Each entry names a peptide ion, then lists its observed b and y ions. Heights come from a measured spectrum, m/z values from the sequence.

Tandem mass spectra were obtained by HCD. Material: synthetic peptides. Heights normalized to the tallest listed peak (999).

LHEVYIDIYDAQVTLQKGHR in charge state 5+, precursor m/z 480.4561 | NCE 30
175.119   233 [y1]
240.134   74 [b4(2+)]
251.150   373 [b2]
312.178   75 [y2]
313.180   87 [y5(2+)]
369.199   380 [y3]
369.722   233 [y6(2+)]
380.193   533 [b3]
420.246   467 [y7(2+)]
469.780   620 [y8(2+)]
479.261   656 [b4]
497.294   245 [y4]
533.809   176 [y9(2+)]
569.328   580 [y10(2+)]
625.353   348 [y5]
626.841   694 [y11(2+)]
642.325   999 [b5]
708.373   892 [y12(2+)]
738.437   163 [y6]
755.409   181 [b6]
822.429   84 [y14(2+)]
839.485   389 [y7]
870.436   370 [b7]
938.553   150 [y8]
983.520   161 [b8]

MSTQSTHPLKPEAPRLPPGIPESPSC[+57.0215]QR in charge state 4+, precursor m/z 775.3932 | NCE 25
175.119   24 [y1]
219.080   102 [b2]
324.150   73 [y5(2+)]
367.666   46 [y6(2+)]
448.186   12 [b4]
480.714   999 [y8(2+)]
537.256   14 [y9(2+)]
550.240   36 [y4]
556.282   19 [b10(2+)]
624.665   13 [b17(3+)]
647.293   285 [y5]
663.339   13 [y18(3+)]
676.023   35 [b19(3+)]
706.037   32 [y19(3+)]
713.717   79 [b20(3+)]
734.325   327 [y6]
773.325   54 [b7]
789.083   21 [b22(3+)]
821.769   47 [y22(3+)]
845.938   28 [y15(2+)]
855.452   56 [y23(3+)]
863.368   140 [y7]
870.377   12 [b8]
881.457   42 [y16(2+)]
884.462   148 [y24(3+)]
927.148   58 [y25(3+)]
945.978   23 [y17(2+)]
960.420   375 [y8]
960.831   189 [y26(3+)]
983.461   33 [b9]
989.842   249 [y27(3+)]
994.505   245 [y18(2+)]
1013.531   279 [b19(2+)]
1058.552   25 [y19(2+)]
1070.073   665 [b20(2+)]
1111.556   48 [b10]
1163.620   77 [y21(2+)]
1324.631   18 [y12]

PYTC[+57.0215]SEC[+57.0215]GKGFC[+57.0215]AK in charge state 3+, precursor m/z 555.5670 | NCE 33
147.113   190 [y1]
218.150   145 [y2]
261.123   322 [b2]
355.686   14 [y6(2+)]
362.171   102 [b3]
378.181   153 [y3]
384.197   27 [y7(2+)]
464.212   132 [y8(2+)]
525.249   87 [y4]
528.734   38 [y9(2+)]
570.726   8 [b10(2+)]
572.250   212 [y10(2+)]
582.270   492 [y5]
609.234   28 [b5]
644.260   61 [b11(2+)]
652.265   521 [y11(2+)]
702.789   999 [y12(2+)]
710.365   56 [y6]
738.276   37 [b6]
767.387   261 [y7]
784.321   485 [y13(2+)]
927.418   232 [y8]
1056.460   107 [y9]
1143.492   287 [y10]
1287.513   9 [b11]
1303.523   71 [y11]

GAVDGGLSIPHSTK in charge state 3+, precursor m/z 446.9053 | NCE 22
129.066   156 [b2]
147.113   14 [y1]
228.134   155 [b3]
236.629   1 [y4(2+)]
248.160   12 [y2]
285.156   64 [y5(2+)]
335.193   40 [y3]
341.698   15 [y6(2+)]
343.161   119 [b4]
385.214   41 [y7(2+)]
400.183   8 [b5]
441.756   51 [y8(2+)]
457.204   4 [b6]
470.267   84 [y9(2+)]
472.251   20 [y4]
498.777   460 [y10(2+)]
556.291   999 [y11(2+)]
569.304   453 [y5]
605.825   445 [y12(2+)]
657.320   10 [b8]
682.388   55 [y6]
769.420   192 [y7]
882.504   13 [y8]
939.526   6 [y9]
996.547   16 [y10]
1111.574   6 [y11]

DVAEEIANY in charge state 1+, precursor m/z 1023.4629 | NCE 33
182.081   24 [y1]
215.103   374 [b2]
286.140   533 [b3]
296.124   127 [y2]
367.161   59 [y3]
415.182   663 [b4]
480.245   18 [y4]
544.225   999 [b5]
657.309   229 [b6]
728.346   76 [b7]

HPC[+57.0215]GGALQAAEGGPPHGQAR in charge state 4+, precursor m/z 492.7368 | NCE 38
175.119   152 [y1]
235.119   462 [b2]
246.156   89 [y2]
255.100   13 [b5(2+)]
284.651   217 [y5(2+)]
290.618   12 [b6(2+)]
333.178   217 [y6(2+)]
347.160   50 [b7(2+)]
374.215   60 [y3]
381.704   596 [y7(2+)]
410.215   143 [y8(2+)]
411.190   16 [b8(2+)]
431.236   506 [y4]
438.725   372 [y9(2+)]
503.247   149 [y10(2+)]
509.193   150 [b5]
538.765   106 [y11(2+)]
568.295   397 [y5]
574.284   71 [y12(2+)]
575.259   13 [b12(2+)]
580.230   999 [b6]
665.348   982 [y6]
693.314   360 [b7]
762.401   264 [y7]
819.422   107 [y8]
821.372   91 [b8]
876.443   306 [y9]
1005.486   85 [y10]
1076.523   45 [y11]

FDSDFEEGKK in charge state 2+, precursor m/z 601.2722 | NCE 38
147.113   653 [y1]
263.103   999 [b2]
275.208   218 [y2]
332.229   711 [y3]
350.135   201 [b3]
369.195   59 [y6(2+)]
426.709   82 [y7(2+)]
461.272   596 [y4]
465.162   96 [b4]
470.225   124 [y8(2+)]
590.314   414 [y5]
737.383   673 [y6]
852.410   306 [y7]
939.442   845 [y8]
1054.469   599 [y9]

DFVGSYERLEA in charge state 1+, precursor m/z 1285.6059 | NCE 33
263.103   114 [b2]
332.182   10 [y3]
362.171   67 [b3]
419.193   49 [b4]
488.283   339 [y4]
506.225   66 [b5]
617.325   42 [y5]
669.288   33 [b6]
780.389   42 [y6]
798.330   40 [b7]
867.421   36 [y7]
924.442   56 [y8]
954.432   206 [b8]
1023.511   34 [y9]
1067.516   35 [b9]
1170.579   999 [y10]
1196.558   169 [b10]

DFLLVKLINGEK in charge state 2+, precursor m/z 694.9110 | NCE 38
147.113   147 [y1]
263.103   999 [b2]
276.155   29 [y2]
333.177   145 [y3]
376.187   587 [b3]
401.245   34 [y7(2+)]
447.220   208 [y4]
450.779   23 [y8(2+)]
489.271   125 [b4]
507.321   35 [y9(2+)]
557.337   4 [b10(2+)]
560.304   146 [y5]
563.863   35 [y10(2+)]
588.339   30 [b5]
673.388   222 [y6]
801.483   283 [y7]
829.518   47 [b7]
900.551   234 [y8]
942.602   10 [b8]
1013.635   138 [y9]
1126.719   35 [y10]

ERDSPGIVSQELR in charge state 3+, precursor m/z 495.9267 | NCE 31
175.119   133 [y1]
288.203   117 [y2]
316.672   41 [y5(2+)]
321.646   25 [b6(2+)]
366.206   40 [y6(2+)]
378.188   61 [b7(2+)]
401.178   22 [b3]
417.246   143 [y3]
427.722   25 [b8(2+)]
488.210   75 [b4]
545.304   224 [y4]
632.336   999 [y5]
642.284   749 [b6]
731.405   388 [y6]
755.368   720 [b7]
844.489   16 [y7]
854.437   90 [b8]
901.510   29 [y8]